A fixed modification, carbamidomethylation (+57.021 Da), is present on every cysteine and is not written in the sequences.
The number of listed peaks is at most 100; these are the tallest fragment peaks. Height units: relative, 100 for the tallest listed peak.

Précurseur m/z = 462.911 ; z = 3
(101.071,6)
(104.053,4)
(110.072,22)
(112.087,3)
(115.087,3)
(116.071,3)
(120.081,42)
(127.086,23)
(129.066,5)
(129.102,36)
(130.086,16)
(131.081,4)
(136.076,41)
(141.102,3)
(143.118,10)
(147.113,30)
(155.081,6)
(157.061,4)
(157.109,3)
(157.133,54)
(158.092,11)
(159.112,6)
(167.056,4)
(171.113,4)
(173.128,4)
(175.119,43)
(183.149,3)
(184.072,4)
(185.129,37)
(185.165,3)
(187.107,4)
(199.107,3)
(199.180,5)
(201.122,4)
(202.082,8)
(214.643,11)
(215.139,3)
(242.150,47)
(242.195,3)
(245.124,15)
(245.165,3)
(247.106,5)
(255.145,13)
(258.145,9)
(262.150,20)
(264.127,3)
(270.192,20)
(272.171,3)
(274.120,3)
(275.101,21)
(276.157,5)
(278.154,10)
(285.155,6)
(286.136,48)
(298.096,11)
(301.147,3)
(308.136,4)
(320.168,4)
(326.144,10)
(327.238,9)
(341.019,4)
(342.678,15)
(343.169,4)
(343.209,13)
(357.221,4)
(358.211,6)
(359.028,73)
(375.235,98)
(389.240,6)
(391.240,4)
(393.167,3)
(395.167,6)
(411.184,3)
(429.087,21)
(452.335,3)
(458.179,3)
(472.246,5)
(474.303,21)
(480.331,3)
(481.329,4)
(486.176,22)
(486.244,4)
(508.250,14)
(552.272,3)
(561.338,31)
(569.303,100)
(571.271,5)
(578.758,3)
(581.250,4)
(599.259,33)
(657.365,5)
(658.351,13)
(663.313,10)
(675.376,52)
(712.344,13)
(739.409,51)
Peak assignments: 375.24 -> y3 | 675.38 -> y6 | 175.12 -> y1 | 599.26 -> b5 | 561.34 -> y5 | 486.18 -> b4 | 110.07 -> imm(H) | 474.30 -> y4 | 262.15 -> y2 | 245.12 -> y2-NH3 | 658.35 -> y6-NH3 | 712.34 -> b6 | 158.09 -> y1-NH3 | 326.14 -> b3 | 358.21 -> y3-NH3 | 657.37 -> y6-H2O | 581.25 -> b5-H2O | 357.22 -> y3-H2O | 308.14 -> b3-H2O | 458.18 -> a4 | 157.11 -> y1-H2O | 112.09 -> imm(R-NH3)
Proposed peptide: TSHCLINSVLSR (0.99)
Mods: only the fixed ones | Formula: C57H99N19O19S | Calculated monoisotopic mass: 1385.7085 Da | Explained intensity: 31% | Bond coverage: 9 of 11 | Stretches of unproven order: T1-H3

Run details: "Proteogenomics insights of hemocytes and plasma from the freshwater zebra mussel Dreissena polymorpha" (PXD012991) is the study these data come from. Biological source: Dreissena polymorpha. Proteins run briefly into SDS-PAGE, excised as a single band, trypsin digested; peptides analysed by LC-MS/MS on a Q Exactive HF. Proteins were subjected to digestion with trypsin.